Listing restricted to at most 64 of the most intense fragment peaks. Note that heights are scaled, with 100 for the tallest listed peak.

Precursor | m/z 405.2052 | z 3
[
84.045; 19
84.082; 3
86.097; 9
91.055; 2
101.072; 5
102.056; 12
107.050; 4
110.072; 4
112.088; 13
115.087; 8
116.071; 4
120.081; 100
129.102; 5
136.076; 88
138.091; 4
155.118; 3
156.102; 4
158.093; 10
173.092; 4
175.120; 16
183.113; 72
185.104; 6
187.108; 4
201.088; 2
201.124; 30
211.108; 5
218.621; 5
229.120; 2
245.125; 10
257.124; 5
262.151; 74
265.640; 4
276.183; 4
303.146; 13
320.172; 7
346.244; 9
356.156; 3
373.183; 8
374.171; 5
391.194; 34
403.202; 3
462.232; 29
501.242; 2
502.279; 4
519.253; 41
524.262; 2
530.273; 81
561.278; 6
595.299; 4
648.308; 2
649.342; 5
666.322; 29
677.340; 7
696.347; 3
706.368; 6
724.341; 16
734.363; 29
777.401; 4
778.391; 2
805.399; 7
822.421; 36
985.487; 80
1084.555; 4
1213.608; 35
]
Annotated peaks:
ion	m/z
y1 +R	175.120
y2 +S	262.151
y3 +E	391.194
y4 +A	462.232
y5 +G	519.253
y6 +F	666.322
y7 +R	822.421
y8 +Y	985.487
y9 +V	1084.555
b2 +EV	229.120
y1-NH3	158.093
y2-NH3	245.125
y3-H2O	373.183
y5-H2O	501.242
y6-H2O	648.308
b2-H2O	211.108
b3-H2O	374.171
b4-H2O	530.273
b4-H2O++	265.640
b5-H2O	677.340
b6-H2O	734.363
b7-H2O	805.399
b7-H2O++	403.202
a1	102.056
a2	201.124
internal AE-CO	173.092
internal AE	201.088
internal YR	320.172
internal YRFG	524.262
E-H2O immonium	84.045
R-NH3 immonium	112.088
F immonium	120.081
Y immonium	136.076
Peptide candidates:
1. EVYRFGAESR [99%]
Molecular formula: C53H80N16O17
Calculated mass: 1212.5887 Da
Precursor error: +4.1 ppm
Cleavages seen: 9 of 9
Protein: Coiled-coil domain-containing protein 92 (CCDC92, Q53HC0)
Residues: 220-229
Measured neutral mass: 1212.594 Da
Residues the ladder does not order: none

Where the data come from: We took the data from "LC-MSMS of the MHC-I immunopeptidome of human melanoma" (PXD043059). The sample material stems from Homo sapiens. Sample conditions: extract: MHC class I immunoprecipitated peptides. Protease digestion: not performed. The measurements were made on orbitrap.